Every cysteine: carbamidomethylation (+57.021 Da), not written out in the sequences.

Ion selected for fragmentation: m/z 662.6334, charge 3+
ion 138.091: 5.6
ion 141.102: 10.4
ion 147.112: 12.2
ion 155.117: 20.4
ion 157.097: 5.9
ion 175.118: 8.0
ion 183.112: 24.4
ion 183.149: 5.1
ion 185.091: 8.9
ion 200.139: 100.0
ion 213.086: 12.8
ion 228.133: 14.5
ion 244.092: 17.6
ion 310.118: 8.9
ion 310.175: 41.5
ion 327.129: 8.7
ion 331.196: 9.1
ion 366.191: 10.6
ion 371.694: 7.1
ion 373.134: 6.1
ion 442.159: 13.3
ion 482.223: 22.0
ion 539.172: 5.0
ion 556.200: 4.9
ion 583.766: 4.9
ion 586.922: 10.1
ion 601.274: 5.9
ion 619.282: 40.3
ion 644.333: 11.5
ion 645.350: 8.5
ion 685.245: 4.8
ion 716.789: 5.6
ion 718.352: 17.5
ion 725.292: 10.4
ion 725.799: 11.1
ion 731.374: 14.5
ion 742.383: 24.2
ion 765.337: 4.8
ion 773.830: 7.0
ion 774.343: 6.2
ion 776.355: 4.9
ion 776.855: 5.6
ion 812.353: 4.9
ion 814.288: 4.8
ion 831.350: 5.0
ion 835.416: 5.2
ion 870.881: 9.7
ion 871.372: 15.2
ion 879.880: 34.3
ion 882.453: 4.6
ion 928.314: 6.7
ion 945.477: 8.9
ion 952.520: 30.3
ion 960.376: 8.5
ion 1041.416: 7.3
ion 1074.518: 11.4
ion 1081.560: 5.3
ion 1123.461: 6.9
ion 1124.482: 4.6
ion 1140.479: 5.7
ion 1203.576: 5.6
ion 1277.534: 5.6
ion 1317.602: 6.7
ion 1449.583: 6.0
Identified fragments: 147.11 (y1); 310.18 (y2); 482.22 (y4); 619.28 (y5); 718.35 (y6); 945.48 (y8); 1074.52 (y9); 1317.60 (y11); 831.35 (y14++); 879.88 (y15++); 586.92 (y15+++); 228.13 (b2); 1041.42 (b9); 601.27 (y5-H2O); 870.88 (y15-H2O++); 871.37 (y15-NH3++); 200.14 (a2); 185.09 (int PD-CO); 213.09 (int PD); 244.09 (int NE); 327.13 (int PDN); 373.13 (int NEE); 442.16 (int PDND); 556.20 (int PDNDN); 685.25 (int PDNDNE)
ID: NLPDNDNEENLVHGDYK
Probability: 0.99
Modified residues: none | Explained intensity: 56% | Bond coverage: 10 of 16 | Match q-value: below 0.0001 | Species: Canis lupus | Observed mass: 1984.878 Da | Stretches of unproven order: N1-L2, D4-D6, N7-E8, N10-L11, G14-D15

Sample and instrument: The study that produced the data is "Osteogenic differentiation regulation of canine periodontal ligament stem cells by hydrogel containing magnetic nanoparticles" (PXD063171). This sample is of Canis lupus lupus origin. Sample conditions: material: periodontal ligament stem cells. The enzyme used for digestion was trypsin. Data were collected on Q Exactive.